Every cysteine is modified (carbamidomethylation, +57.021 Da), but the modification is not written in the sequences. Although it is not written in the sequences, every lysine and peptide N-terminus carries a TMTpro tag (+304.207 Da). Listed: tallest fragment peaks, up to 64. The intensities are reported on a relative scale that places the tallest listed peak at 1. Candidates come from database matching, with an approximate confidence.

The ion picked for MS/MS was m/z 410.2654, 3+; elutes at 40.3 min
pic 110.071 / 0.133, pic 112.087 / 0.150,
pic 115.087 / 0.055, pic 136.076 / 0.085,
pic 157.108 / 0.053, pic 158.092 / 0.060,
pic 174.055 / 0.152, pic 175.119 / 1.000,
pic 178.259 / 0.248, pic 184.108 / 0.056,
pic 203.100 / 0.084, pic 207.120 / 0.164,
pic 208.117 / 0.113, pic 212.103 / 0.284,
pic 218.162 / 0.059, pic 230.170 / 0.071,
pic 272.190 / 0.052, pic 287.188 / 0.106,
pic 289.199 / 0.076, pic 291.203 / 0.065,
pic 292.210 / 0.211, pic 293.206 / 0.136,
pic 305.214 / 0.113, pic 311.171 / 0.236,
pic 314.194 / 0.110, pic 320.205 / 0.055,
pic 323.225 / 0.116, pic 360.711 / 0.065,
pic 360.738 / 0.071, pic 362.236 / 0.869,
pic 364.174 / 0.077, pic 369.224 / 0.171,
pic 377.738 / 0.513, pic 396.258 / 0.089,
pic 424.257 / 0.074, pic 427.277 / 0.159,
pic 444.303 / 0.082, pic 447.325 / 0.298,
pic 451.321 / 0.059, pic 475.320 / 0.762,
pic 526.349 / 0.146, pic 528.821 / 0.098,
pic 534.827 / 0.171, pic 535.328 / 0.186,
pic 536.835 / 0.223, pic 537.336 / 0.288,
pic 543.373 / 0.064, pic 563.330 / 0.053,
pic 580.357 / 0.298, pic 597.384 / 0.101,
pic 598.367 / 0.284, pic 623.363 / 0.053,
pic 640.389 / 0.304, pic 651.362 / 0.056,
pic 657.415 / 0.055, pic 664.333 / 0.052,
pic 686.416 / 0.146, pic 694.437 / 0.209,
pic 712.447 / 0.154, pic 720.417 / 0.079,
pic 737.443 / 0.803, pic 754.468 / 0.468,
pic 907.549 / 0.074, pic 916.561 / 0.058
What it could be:
  GIPNVLRR, 99%
PTMs: only the fixed ones | Elemental formula: C48[13C]7H98N16[15N]2O13 | Theoretical neutral mass: 1227.7736 Da | Mass error: +0.6 ppm | Matched intensity: 62% | Bonds covered: 6 of 7 | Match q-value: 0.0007 | From protein: Cytochrome b-c1 complex subunit 8 (Uqcrq, Q9CQ69) | Protein's organism: Mus musculus | Measured neutral mass: 1227.774 Da | Residues the ladder does not order: L6-R7
Fragment annotation:
- imm R-NH3, 112.087
- y1-H2O, 157.108
- y1-NH3, 158.092
- y1, 175.119
- internal PN-CO, 184.108
- internal PN, 212.103
- y4++, 272.190
- cleaved tag, 305.214
- internal PNV, 311.171
- y2-NH3, 314.194
- b1, 362.236
- y6-NH3++, 369.224
- y6++, 377.738
- internal IPNV, 424.257
- y3-NH3, 427.277
- y3, 444.303
- a2, 447.325
- b2, 475.320
- y4-NH3, 526.349
- y4, 543.373
- internal PNVLR, 580.357
- y5-NH3, 640.389
- y5, 657.415
- b4, 686.416
- y6-NH3, 737.443
- y6, 754.468

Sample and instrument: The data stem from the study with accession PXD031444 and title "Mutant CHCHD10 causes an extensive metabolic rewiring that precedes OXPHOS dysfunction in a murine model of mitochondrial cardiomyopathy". Source organism: Mus musculus. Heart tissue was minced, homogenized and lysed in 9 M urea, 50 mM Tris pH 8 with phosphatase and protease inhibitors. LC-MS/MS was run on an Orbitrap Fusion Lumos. Conditions of this sample: material: heart. Protein cleavage by trypsin. Spectra were acquired by HCD fragmentation; the instrument was Orbitrap Fusion Lumos.